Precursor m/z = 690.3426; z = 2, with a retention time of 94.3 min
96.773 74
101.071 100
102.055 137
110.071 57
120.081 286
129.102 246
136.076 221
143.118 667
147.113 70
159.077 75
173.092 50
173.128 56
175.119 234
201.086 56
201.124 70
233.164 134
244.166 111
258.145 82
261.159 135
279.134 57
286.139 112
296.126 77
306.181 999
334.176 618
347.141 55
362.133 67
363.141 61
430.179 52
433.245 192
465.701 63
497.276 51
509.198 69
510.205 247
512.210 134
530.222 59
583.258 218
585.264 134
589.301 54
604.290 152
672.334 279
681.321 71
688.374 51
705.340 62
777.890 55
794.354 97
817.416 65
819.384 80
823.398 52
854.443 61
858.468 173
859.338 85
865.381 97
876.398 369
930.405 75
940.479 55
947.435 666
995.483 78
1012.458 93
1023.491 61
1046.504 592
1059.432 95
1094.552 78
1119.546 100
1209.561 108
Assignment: [Carbamidomethyl]-LYVAGNTPNSMR, fair
Neutral mass: 1378.671 Da
Peak identities: 136.076: imm Y, 143.118: a1, 175.119: y1, 306.181: a2, 334.176: b2, 433.245: b3, 604.290: y5, 705.340: y6, 819.384: y7, 876.398: y8, 930.405: y9-17, 947.435: y9, 1046.504: y10, 1209.561: y11

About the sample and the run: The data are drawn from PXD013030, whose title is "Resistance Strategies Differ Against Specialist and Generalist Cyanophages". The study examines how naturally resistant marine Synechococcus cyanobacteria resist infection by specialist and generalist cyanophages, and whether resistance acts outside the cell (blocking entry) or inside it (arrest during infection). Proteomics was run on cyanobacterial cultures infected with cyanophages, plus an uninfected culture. Sample conditions: organism: Synechococcus; treatment: cyanophage infection. Digested with trypsin. Instrument: Q Exactive; fragmentation: HCD.